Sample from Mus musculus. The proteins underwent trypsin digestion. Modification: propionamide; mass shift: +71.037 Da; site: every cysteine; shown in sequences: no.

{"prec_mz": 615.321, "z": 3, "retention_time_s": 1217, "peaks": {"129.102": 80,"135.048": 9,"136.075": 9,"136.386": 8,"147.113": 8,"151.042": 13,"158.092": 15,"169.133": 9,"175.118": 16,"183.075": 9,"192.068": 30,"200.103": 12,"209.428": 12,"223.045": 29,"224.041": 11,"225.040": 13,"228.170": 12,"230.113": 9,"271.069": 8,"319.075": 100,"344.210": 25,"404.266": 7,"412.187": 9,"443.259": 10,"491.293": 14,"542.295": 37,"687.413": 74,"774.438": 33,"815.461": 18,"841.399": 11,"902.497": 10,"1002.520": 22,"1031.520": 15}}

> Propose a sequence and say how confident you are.
NAKDIPSDTQSPVSTKR [almost certain, 99%]

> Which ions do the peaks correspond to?
a2 (158.092); y1 (175.118); y6^2+ (344.210); y3 (404.266); b4-NH3 (412.187); y4 (491.293); b5 (542.295); y6 (687.413); y7 (774.438); b8 (841.399); y8 (902.497)

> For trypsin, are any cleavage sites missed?
2 in total, after K3 and K16.

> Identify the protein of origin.
Myb-binding protein 1A (Mybbp1a, Q7TPV4), residues 1154 to 1170.

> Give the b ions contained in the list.
b5 and b8.